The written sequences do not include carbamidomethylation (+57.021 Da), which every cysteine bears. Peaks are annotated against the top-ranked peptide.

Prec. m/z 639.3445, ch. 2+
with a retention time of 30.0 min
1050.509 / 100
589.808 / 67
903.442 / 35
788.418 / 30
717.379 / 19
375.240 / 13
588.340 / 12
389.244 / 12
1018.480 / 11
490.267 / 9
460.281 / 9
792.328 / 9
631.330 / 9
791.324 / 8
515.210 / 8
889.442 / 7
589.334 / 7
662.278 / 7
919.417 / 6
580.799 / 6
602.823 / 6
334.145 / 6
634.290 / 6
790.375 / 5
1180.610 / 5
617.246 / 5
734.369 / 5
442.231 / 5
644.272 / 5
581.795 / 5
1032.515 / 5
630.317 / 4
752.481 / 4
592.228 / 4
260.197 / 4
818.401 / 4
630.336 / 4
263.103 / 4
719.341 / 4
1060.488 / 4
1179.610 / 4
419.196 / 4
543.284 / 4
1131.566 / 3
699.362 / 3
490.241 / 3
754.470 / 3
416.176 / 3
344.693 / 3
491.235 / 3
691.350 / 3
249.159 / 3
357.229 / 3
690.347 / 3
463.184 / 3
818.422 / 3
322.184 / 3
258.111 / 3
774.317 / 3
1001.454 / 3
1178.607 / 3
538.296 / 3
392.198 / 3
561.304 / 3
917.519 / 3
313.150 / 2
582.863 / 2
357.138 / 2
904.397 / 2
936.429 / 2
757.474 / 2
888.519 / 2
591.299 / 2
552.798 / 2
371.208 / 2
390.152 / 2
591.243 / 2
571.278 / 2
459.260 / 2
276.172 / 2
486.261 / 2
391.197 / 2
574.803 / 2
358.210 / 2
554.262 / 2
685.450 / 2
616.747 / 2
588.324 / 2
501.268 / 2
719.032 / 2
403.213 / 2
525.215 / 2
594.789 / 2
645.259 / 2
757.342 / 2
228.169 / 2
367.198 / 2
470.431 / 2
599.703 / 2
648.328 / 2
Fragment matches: b2 = 228.169, EQ internal = 258.111, y2 = 260.197, FD internal = 263.103, KF internal = 276.172, b3-H2O = 357.229, b3-NH3 = 358.210, b3 = 375.240, y3 = 389.244, KFD internal = 391.197, QAEL internal = 442.231, y4 = 460.281, FDAE internal = 463.184, b4 = 490.267, b5 = 561.304, y10-H2O++ = 580.799, y5 = 588.340, y10++ = 589.808, parent-H2O++ = 630.336, b6 = 690.347, y6-H2O = 699.362, y6 = 717.379, y7 = 788.418, b7 = 818.401, b8 = 889.442, y8 = 903.442, b9-NH3 = 1001.454, b9 = 1018.480, y9 = 1050.509, b10 = 1131.566, y10 = 1178.607, y10 13C = 1179.610, y10 13C2 = 1180.610
Leading candidate: VKFDAEQAELK
Reliability: confident
Mods: none | Elemental formula: C57H92N14O19 | Monoisotopic mass: 1276.6663 Da | Precursor error: +6.4 ppm | Bond coverage: 10 of 10 | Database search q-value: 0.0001 | Precursor neutral mass: 1276.674 Da | Order not shown by the fragments: none

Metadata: This one is from Adineta vaga. Sample details: material: whole animal soluble protein extract. The digest was prepared with trypsin. Spectra from timsTOF Pro.